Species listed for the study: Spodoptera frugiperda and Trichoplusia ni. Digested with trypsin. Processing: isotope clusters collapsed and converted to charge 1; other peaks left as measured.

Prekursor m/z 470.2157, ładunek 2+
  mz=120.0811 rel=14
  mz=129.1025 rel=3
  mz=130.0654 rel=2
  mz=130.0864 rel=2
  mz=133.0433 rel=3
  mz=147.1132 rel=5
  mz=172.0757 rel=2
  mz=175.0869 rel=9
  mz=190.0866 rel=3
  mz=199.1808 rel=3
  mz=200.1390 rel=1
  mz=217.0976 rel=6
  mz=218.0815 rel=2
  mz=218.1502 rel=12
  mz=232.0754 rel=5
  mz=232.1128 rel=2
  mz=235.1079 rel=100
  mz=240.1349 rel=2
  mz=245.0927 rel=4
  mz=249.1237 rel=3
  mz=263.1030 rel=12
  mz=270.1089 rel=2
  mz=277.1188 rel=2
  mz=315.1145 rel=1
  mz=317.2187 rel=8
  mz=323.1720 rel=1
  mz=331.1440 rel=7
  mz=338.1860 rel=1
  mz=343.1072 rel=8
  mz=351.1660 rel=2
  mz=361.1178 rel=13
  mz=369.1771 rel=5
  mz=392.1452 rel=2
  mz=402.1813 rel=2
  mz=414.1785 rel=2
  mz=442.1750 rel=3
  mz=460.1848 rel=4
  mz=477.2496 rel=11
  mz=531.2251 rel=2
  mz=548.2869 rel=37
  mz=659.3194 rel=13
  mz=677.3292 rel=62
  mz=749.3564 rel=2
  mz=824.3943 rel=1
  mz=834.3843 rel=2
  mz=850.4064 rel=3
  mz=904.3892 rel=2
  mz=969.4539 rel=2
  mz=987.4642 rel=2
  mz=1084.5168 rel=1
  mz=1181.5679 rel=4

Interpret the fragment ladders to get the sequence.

Precursor (2+) at m/z 470.2157: neutral mass 938.417 Da.

y-ion ladder, read starting at the C-terminus, from H2O plus a proton (19.018):
y1 147.1132: +128.0954 = K
y2 218.1502: +71.0370 = A
y3 317.2187: +99.0685 = V
y4 477.2496: +160.0309 = C(+57.02)
y5 548.2869: +71.0373 = A
y6 677.3292: +129.0423 = E
y7 824.3943: +147.0651 = F
From the end of the y ladder to the whole peptide (MH+): 115.03 = D

In the b series, reading runs from the N-terminus and begins at a proton (1.007):
b2 263.1030: +262.0957 = maybe D + F, or M + M; order not shown
b3 392.1452: +129.0422 = E

The peptide that matches is DFEAC[+57.0215]VAK, with a calculated mass of 938.417 Da.

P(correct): 99%
Assignments: imm F = 120.08; y1-H2O = 129.10; y1-NH3 = 130.09; imm C(cam) = 133.04; y1 = 147.11; y2-H2O = 200.14; y2 = 218.15; internal AC[+57.0215] = 232.08; a2 = 235.11; b2-H2O = 245.09; internal FE-CO = 249.12; b2 = 263.10; internal FE = 277.12; y3 = 317.22; internal AC[+57.0215]V = 331.14; internal EAC[+57.0215]-H2O = 343.11; internal EAC[+57.0215] = 361.12; b3 = 392.15; internal AC[+57.0215]VA = 402.18; internal EAC[+57.0215]V = 460.18; y4 = 477.25; y5 = 548.29; y6-H2O = 659.32; y6 = 677.33; y7 = 824.39